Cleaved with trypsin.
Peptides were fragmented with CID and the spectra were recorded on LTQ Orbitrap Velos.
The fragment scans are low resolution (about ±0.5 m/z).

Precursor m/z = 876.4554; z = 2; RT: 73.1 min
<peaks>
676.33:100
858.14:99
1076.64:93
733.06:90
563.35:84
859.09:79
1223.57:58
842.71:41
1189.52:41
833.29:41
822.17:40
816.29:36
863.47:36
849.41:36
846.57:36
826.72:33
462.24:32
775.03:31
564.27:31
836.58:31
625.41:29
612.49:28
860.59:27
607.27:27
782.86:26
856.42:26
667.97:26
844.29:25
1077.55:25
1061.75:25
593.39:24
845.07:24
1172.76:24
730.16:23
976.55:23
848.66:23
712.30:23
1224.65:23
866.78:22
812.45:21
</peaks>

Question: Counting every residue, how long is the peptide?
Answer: It has 15 residues.

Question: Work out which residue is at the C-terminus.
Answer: Lysine (K).

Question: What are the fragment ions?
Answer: y4 = 462.24, y5 = 563.35, y10 = 1076.64, y11 = 1223.57, y11^2+ = 612.49, b10 = 1189.52, y6 or b5 = 676.33, y13^2+ or b6 = 733.06, y5 isotope = 564.27, y10 isotope = 1077.55, y11 isotope = 1224.65

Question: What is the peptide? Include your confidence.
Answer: WTLQM[+15.9949]GFPVITVDTK
Confidence: confident

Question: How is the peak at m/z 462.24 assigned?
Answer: m/z 462.24 is assigned as y4, that is, the last 4 residues (VDTK), charge 1+.

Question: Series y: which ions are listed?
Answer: y4, y5, y10 and y11.

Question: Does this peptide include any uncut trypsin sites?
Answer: Missed cleavages: none.